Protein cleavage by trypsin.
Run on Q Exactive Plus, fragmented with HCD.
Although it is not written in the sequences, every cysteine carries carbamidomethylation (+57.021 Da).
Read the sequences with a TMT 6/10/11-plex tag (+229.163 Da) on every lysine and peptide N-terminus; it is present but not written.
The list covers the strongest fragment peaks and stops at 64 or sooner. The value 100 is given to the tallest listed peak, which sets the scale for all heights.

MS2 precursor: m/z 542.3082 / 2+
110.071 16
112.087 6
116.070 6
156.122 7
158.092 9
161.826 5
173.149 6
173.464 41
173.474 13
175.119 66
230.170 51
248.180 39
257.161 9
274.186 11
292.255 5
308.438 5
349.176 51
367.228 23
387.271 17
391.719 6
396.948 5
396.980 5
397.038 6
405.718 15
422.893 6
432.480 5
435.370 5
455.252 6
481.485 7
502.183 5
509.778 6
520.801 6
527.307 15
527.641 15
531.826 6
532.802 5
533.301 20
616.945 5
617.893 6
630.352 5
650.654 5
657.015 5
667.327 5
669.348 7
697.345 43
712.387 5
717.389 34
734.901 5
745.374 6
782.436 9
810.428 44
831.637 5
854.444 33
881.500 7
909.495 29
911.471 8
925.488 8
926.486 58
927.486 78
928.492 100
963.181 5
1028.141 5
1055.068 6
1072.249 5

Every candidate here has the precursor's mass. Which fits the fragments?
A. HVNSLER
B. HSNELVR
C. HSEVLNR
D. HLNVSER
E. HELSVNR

B
b and y ions matched to peaks: 5 for A, 12 for B, 6 for C, 5 for D and 5 for E.

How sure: 95%
Peak assignments: 175.119 (y1) | 274.186 (y2) | 387.271 (y3) | 630.352 (y5) | 717.389 (y6) | 367.228 (b1) | 697.345 (b4) | 349.176 (b4 2+) | 810.428 (b5) | 405.718 (b5 2+) | 909.495 (b6) | 455.252 (b6 2+) | 158.092 (y1-NH3) | 257.161 (y2-NH3) | 669.348 (a4) | 782.436 (a5) | 881.500 (a6) | 533.301 (p-H2O 2+) | 110.071 (imm H) | 112.087 (imm R-NH3) | 230.170 (whole tag)